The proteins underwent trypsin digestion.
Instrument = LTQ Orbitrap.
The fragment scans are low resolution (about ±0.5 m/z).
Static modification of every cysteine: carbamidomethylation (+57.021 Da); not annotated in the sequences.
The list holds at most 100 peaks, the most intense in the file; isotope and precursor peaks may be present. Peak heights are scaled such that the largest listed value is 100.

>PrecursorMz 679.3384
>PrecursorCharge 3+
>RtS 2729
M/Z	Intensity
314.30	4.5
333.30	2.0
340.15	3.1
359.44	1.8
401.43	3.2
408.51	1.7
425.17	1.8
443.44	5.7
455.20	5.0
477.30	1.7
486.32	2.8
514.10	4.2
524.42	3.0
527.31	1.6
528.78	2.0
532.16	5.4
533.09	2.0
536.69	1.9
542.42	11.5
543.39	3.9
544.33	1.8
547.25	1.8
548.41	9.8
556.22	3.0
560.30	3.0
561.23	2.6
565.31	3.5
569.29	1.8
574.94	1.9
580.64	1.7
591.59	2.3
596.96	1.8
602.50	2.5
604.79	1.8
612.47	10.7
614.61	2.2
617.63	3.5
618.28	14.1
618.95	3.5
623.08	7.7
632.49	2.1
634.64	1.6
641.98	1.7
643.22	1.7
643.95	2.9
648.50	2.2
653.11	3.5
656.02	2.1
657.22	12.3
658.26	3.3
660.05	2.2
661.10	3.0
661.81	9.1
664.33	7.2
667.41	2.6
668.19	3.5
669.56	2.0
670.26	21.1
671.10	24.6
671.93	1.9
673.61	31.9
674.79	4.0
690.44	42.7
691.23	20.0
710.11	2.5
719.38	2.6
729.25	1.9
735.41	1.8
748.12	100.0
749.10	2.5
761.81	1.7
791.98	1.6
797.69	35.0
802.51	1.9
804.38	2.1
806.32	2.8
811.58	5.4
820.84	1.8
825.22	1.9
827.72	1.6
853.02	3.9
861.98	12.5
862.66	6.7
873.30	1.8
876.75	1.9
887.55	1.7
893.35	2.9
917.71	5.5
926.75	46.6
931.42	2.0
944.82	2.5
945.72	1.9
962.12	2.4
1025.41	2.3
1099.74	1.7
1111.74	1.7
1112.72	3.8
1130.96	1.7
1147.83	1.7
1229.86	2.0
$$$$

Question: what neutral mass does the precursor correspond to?
In daltons, 2034.993, from (m/z − 1.00728) × 3.

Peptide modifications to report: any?
No reportable modification.

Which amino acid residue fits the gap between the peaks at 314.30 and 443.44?
They sit 129.14 apart, and that matches glutamate (E) (residue mass 129.04).

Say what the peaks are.
y4 560.30, y11++ 690.44, y12++ +D 748.12, y13++ +V 797.69, y14++ +E 861.98, y15++ +E 926.75, y16++ +A 962.12, b3 +LAE 314.30, b4 +E 443.44, b5 +V 542.42, b6 +D 657.22, b5-H2O 524.42, y15+++ or b11++ 618.28, precursor-H2O+++ 673.61, b6 isotope 658.26

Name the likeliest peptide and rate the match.
- LAEEVDPPYGYIEYLHK | high

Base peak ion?
m/z 748.12 represents y12++, namely the last 12 residues (DPPYGYIEYLHK), charge 2+.

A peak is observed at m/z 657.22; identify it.
That peak, m/z 657.22, is b6: the first 6 residues (LAEEVD), charge 1+.